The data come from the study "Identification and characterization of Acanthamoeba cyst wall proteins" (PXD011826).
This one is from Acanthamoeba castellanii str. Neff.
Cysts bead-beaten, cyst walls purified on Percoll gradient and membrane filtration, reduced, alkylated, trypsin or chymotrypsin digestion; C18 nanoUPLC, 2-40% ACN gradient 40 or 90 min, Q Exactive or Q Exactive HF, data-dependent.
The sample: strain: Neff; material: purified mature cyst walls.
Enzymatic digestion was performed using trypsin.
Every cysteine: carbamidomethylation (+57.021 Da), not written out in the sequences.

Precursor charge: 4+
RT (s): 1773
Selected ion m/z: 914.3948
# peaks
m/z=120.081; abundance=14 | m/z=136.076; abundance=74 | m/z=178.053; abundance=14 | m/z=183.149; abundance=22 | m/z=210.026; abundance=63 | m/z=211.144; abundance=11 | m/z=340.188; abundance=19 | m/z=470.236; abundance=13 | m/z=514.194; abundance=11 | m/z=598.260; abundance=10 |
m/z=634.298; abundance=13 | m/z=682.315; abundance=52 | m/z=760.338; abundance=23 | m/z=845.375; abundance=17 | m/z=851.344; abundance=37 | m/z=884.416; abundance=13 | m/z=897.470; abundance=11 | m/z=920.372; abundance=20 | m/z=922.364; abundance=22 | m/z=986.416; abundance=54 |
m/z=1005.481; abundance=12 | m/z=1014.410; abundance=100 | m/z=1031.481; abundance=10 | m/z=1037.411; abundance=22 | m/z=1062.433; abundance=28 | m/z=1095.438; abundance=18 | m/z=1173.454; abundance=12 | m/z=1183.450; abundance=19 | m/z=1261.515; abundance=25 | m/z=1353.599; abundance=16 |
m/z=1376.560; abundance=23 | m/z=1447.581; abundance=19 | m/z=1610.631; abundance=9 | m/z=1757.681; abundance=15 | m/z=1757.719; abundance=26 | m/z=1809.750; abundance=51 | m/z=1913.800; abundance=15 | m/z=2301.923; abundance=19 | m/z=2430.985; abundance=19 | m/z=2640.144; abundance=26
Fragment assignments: 470.236: y4; 682.315: y6 +PD; 845.375: y7 +Y; 1062.433: y9 +GC; 1261.515: y11 +AQ; 1376.560: y12 +D; 1447.581: y13 +A; 1610.631: y14 +Y; 1757.719: y15 +F; 1913.800: y17 +GV; 1037.411: y18++ +C; 2301.923: y20 +LD; 2430.985: y21 +E; 634.298: b5; 851.344: b7 +GC; 1014.410: b8 +Y; 1353.599: b11 +PIE; 1173.454: y10-NH3; 920.372: y16-NH3++; 986.416: a8; 183.149: PI-CO internal; 211.144: PI internal; 340.188: PIE internal; 120.081: immonium F; 136.076: immonium Y
Ranking:
  YRDAQGCYPIELDCGVFYADAQGCYPDEHGK (highly likely)
Precursor mass error: +5.9 ppm
Bond coverage: 16 of 30
Order not fixed by the main ion series: Y1-Q5, G6-C7, P9-I10, L12-D13, G15-V16, A21-Q22, G23-C24, P26-D27, E28-K31